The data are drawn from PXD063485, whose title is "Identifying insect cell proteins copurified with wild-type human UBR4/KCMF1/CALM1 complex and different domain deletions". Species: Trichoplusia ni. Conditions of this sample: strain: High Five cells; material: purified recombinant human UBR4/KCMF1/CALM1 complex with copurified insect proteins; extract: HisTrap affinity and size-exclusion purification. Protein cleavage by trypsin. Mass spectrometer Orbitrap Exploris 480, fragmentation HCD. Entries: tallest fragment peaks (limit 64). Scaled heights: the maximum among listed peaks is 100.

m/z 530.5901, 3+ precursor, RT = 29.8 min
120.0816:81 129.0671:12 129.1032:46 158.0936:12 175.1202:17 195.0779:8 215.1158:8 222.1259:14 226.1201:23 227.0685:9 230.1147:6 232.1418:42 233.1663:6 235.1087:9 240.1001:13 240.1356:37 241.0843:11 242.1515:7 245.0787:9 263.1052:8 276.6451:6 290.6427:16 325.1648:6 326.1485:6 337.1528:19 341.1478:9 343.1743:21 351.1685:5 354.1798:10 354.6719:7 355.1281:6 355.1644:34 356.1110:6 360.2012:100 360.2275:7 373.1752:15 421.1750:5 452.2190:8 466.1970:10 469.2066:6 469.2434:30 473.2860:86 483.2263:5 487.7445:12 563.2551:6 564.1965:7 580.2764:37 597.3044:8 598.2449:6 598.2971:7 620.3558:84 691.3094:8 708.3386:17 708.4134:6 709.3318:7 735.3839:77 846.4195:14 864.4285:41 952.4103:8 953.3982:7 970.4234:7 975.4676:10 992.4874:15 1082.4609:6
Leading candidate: EKDPQQEDFLQGR (confident)
Mods: none
Mass error: +0.2 ppm
Share of listed intensity explained: 77%
Bond coverage: 9 of 12
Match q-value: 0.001
From protein: Protein purity of essence (LOC113494523, A0A7E5VK81)
Protein positions: 4426-4438
Taxon: Trichoplusia ni
Neutral mass: 1588.748 Da
Termini: one end was not made by the enzyme
Residues whose order the peaks leave open: E1-D3, P4-Q5
Interpreted peaks:
120.0816 81 immonium F
129.0671 12 ?
129.1032 46 ?
158.0936 12 y1-NH3+
175.1202 17 y1+
195.0779 8 ?
215.1158 8 y2-NH3+
222.1259 14 ?
226.1201 23 int(PQ)
227.0685 9 int(ED-H2O)
230.1147 6 ?
232.1418 42 y2+
233.1663 6 ?
235.1087 9 int(DF-CO)
240.1001 13 ?
240.1356 37 b2-H2O+
241.0843 11 ?
242.1515 7 int(LQ)
245.0787 9 int(ED)
263.1052 8 int(DF)
276.6451 6 ?
290.6427 16 b5-H2O++
325.1648 6 ?
326.1485 6 ?
337.1528 19 ?
341.1478 9 int(DPQ)
343.1743 21 y3-NH3+
351.1685 5 ?
354.1798 10 int(PQQ)
354.6719 7 b6-H2O++
355.1281 6 ?
355.1644 34 b3-H2O+
356.1110 6 ?
360.2012 100 y3+
360.2275 7 ?
373.1752 15 b3+
421.1750 5 ?
452.2190 8 b4-H2O+
466.1970 10 ?
469.2066 6 int(DPQQ)
469.2434 30 int(KDPQ)
473.2860 86 y4+
483.2263 5 int(PQQE)
487.7445 12 y8-H2O++
563.2551 6 ?
564.1965 7 ?
580.2764 37 b5-H2O+
597.3044 8 ?
598.2449 6 ?
598.2971 7 ?
620.3558 84 y5+
691.3094 8 ?
708.3386 17 ?
708.4134 6 ?
709.3318 7 ?
735.3839 77 y6+
846.4195 14 y7-H2O+
864.4285 41 y7+
952.4103 8 b8-H2O+
953.3982 7 b8-NH3+
970.4234 7 b8+
975.4676 10 y8-NH3+
992.4874 15 y8+
1082.4609 6 ?